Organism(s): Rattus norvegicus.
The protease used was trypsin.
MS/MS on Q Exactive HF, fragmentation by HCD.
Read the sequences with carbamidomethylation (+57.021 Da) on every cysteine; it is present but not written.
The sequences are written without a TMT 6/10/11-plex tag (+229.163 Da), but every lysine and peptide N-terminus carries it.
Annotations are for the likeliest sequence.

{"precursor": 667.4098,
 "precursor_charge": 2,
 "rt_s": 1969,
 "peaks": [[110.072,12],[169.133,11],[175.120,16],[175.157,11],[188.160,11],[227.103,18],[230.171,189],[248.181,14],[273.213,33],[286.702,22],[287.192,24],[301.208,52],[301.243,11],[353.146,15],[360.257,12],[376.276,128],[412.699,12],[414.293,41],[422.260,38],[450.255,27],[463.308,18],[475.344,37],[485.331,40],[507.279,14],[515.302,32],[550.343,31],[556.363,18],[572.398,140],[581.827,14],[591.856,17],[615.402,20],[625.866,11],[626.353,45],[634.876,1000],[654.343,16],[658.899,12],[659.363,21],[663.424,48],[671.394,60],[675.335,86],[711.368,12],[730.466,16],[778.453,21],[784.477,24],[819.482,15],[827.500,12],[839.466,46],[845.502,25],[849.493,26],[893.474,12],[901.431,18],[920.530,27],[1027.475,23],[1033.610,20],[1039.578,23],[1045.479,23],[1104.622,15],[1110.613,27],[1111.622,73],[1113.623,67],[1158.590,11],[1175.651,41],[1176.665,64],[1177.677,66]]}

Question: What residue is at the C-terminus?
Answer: Lysine, i.e. K.

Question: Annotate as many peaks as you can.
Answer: 376.28 (y_1+), 463.31 (y_2+), 550.34 (y_3+), 663.42 (y_4+), 778.45 (y_5+), 849.49 (y_6+), 920.53 (y_7+), 1033.61 (y_8+), 301.21 (b_1+), 414.29 (b_2+), 485.33 (b_3+), 556.36 (b_4+), 671.39 (b_5+), 784.48 (b_6+), 273.21 (a_1+), 658.90 (p-NH3++), 230.17 (whole tag)

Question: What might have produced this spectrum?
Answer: ALAADISSK
Confidence: very high, 99%

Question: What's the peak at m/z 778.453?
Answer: The peak at m/z 778.453 is the ion y_5+, which here means the last 5 residues (DISSK), charge 1+.

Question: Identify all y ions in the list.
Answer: y1, y2, y3, y4, y5, y6, y7 and y8.

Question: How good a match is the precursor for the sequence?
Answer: The theoretical value, m/z 667.4082, yields a relative error of +2.4 ppm.